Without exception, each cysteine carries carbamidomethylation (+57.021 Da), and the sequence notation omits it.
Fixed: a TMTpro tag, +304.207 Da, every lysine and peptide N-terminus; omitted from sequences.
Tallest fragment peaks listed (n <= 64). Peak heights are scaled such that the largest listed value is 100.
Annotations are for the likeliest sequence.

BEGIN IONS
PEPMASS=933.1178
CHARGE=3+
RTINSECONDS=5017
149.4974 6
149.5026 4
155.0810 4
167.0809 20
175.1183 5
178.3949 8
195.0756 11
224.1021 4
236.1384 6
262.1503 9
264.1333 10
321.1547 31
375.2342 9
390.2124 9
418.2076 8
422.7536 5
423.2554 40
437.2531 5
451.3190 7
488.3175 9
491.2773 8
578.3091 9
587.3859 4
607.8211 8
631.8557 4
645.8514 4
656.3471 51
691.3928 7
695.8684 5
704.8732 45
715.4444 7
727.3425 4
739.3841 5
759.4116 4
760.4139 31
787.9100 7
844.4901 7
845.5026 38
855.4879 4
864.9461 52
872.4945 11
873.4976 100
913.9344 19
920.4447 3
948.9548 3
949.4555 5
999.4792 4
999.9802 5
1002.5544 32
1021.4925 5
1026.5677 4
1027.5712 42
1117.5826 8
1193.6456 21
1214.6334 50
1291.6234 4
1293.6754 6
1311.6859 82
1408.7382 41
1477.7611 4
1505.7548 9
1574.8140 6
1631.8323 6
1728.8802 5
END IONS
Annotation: y1 at 175.1183, y2 at 262.1503, y3 at 375.2342, y4 at 488.3175, y5 at 587.3859, y6 at 715.4444, y7 at 844.4901, y9 at 1002.5544, y10 at 1117.5826, y11 at 1214.6334, y11^2+ at 607.8211, y12 at 1311.6859, y12^2+ at 656.3471, y13 at 1408.7382, y13^2+ at 704.8732, y17^2+ at 913.9344, b2 at 491.2773, b3 at 578.3091, b4 at 691.3928, y12-18 at 1293.6754, y13-18^2+ at 695.8684, y14-98 at 1477.7611, y14-98^2+ at 739.3841, y15-98 at 1574.8140, y15-98^2+ at 787.9100, y16-98 at 1631.8323, y17-98 at 1728.8802, y17-98^2+ at 864.9461, b5-98 at 760.4139, b6-98 at 873.4976, b8-98 at 1027.5712, b10-98 at 1291.6234, int. PG at 155.0810
Proposed sequence: GESLS(ph)LPGPS(ph)PPPDGTEQVIISR
Match confidence: 99%
Modified residues: phosphorylation on S5 and phosphorylation on S10
Formula: C109[13C]7H192N28[15N]2O45P2
Calculated mass: 2796.3309 Da
Error: +0.3 ppm
Matched intensity: 70%
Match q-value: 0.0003
Protein: Protein Niban 1 (NIBAN1, Q9BZQ8)
Position in protein: 637-659
Taxon: Homo sapiens
Precursor neutral mass: 2796.332 Da

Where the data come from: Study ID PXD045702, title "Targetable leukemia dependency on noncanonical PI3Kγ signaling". The sample is from Homo sapiens. Experimental condition: extract: phosphopeptide enrichment (Fe-NTA). Proteins were cut into peptides with trypsin. Fragmentation by HCD; spectra measured on Orbitrap Fusion Lumos.